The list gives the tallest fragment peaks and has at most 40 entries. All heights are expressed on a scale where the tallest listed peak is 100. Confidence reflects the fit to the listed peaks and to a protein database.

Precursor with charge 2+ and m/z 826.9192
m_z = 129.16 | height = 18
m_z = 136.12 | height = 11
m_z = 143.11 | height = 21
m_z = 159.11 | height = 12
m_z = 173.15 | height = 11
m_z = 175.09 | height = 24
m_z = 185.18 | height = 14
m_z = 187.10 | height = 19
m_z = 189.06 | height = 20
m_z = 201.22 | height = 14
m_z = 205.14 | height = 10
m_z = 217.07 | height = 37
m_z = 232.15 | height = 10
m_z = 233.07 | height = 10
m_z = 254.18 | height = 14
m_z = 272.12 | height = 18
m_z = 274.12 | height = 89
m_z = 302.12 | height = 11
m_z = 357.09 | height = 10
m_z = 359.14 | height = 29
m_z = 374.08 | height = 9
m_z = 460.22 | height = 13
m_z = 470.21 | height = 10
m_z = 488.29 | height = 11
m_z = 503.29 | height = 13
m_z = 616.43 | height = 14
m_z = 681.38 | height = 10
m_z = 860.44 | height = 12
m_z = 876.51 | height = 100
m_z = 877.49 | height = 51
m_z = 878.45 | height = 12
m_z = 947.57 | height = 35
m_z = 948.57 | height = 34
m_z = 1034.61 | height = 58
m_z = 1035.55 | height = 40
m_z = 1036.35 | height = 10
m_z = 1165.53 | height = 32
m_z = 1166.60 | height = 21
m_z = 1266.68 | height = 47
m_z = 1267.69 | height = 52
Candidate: SEGITMSAPYLSQLR (confidence 99%)
PTMs: none; Precursor mass error: -0.1 ppm; Explained intensity: 67%; Bond coverage: 10 of 14; Stretches of unproven order: S1-E2, P9-Y10, S12-L14
Fragment assignments: y7+ (876.51), b3+ (274.12), y9+ (1034.61), y7+ 13C (877.49), y11+ (1266.68), y9+ 13C (1035.55), b2+ (217.07), y8+ (947.57), y10+ (1165.53), a4+ (359.14), y1+ (175.09), y10+ 13C (1166.60), a2+ (189.06), y5+ (616.43), y4+ (503.29), a5+ (460.22), b5+ (488.29), Y immonium (136.12), b5-H2O+ (470.21), y12-H2O++ (681.38)

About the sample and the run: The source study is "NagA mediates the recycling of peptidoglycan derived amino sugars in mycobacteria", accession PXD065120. The biological source of the sample is Mycolicibacterium smegmatis. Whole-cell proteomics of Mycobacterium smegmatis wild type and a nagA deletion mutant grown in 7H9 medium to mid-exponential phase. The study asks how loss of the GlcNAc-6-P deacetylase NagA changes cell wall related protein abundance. Sample conditions: material: whole cells; medium: Middlebrook 7H9; time: mid-exponential phase (OD600 0.8); genotype: nagA deletion mutant. The protease used was trypsin. Measured on Orbitrap Fusion. The fragment scans are low resolution (about ±0.5 m/z).